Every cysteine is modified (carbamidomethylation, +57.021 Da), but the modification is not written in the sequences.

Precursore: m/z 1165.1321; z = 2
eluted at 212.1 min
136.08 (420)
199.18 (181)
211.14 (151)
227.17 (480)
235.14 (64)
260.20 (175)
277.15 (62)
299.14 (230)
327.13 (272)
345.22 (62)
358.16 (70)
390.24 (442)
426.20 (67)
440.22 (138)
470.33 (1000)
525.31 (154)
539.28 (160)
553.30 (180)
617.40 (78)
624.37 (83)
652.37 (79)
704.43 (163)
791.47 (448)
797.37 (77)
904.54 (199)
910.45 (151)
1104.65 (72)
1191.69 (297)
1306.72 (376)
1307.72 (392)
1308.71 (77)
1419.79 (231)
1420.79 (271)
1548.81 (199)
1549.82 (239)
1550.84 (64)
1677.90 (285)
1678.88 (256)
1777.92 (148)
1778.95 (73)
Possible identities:
  LLYYVEELDSSLISSFPLLK, 0.99
PTMs: none
Chemical formula: C111H173N21O33
Calculated monoisotopic mass: 2328.2505 Da
Error: -0.4 ppm
Share of listed intensity explained: 85%
Backbone bonds with an ion: 14 of 19
Stretches of unproven order: S11-L12, P17-L18, L19-K20
Marked peaks:
470.33 → y(4)+
227.17 → b(2)+
791.47 → y(7)+
390.24 → b(3)+
136.08 → Y immonium
1307.72 → y(12)+ isotope
1306.72 → y(12)+
1191.69 → y(11)+
1677.90 → y(15)+
327.13 → int YY
1420.79 → y(13)+ isotope
1419.79 → y(13)+
299.14 → int YY-CO
904.54 → y(8)+
199.18 → a(2)+
553.30 → b(4)+
260.20 → y(2)+
704.43 → y(6)+
539.28 → int LYYV
525.31 → a(4)+
211.14 → int PL
910.45 → b(7)+
440.22 → int LYY
624.37 → a(5)+
652.37 → b(5)+
617.40 → y(5)+
1104.65 → y(10)+
358.16 → int VEE
426.20 → int YYV
277.15 → int LY

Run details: This sample is of Homo sapiens origin. Conditions of this sample: method: Q Exactive, LC-MS/MS. Precursors were fragmented using HCD.